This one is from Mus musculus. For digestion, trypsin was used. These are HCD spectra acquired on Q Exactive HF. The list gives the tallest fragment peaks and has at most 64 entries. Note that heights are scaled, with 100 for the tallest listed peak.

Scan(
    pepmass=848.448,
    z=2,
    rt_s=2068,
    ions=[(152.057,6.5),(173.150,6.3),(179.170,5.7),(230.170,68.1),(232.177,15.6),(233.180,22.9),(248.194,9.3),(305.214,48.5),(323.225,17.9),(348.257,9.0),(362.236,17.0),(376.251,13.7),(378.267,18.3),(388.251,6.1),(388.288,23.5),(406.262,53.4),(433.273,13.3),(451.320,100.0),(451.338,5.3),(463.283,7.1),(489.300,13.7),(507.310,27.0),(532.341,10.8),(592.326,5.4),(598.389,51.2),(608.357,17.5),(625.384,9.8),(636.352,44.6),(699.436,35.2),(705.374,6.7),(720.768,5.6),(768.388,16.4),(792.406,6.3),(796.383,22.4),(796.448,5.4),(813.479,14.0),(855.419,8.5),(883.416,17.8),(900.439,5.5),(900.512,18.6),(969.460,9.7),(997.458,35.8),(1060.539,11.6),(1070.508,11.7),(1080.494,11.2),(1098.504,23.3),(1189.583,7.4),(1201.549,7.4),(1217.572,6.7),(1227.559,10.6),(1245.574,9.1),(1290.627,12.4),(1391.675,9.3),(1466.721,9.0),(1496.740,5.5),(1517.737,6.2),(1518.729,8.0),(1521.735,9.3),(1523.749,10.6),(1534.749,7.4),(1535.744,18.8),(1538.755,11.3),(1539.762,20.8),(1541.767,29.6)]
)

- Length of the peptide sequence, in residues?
  The peptide has 9 residues.

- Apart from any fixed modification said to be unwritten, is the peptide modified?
  Yes, it carries a TMTpro tag on the N-terminus, carbamidomethylation on C4 and a TMTpro tag on K9.

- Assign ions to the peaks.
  [(305.214, "whole tag"), (378.267, "a1"), (406.262, "b1"), (451.320, "y1"), (489.300, "b2-H2O"), (507.310, "b2"), (598.389, "y2"), (608.357, "a3"), (636.352, "b3"), (699.436, "y3"), (768.388, "a4"), (796.383, "b4"), (796.448, "y4-NH3"), (813.479, "y4"), (855.419, "a5"), (883.416, "b5"), (900.512, "y5"), (969.460, "a6"), (997.458, "b6"), (1060.539, "y6"), (1070.508, "a7"), (1080.494, "b7-H2O"), (1098.504, "b7"), (1189.583, "y7"), (1217.572, "a8"), (1227.559, "b8-H2O"), (1245.574, "b8"), (1290.627, "y8")]

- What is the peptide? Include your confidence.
  [+304.2071]-TTEC[+57.0215]SNTFK[+304.2071]
Conf.: very high
Could also be: none in contention

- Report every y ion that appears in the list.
  y1, y2, y3, y4, y5, y6, y7 and y8.

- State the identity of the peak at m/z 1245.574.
  m/z 1245.574 is assigned as b8, that is, the first 8 residues (TTECSNTF), charge 1+.

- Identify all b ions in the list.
  b1, b2, b3, b4, b5, b6, b7 and b8.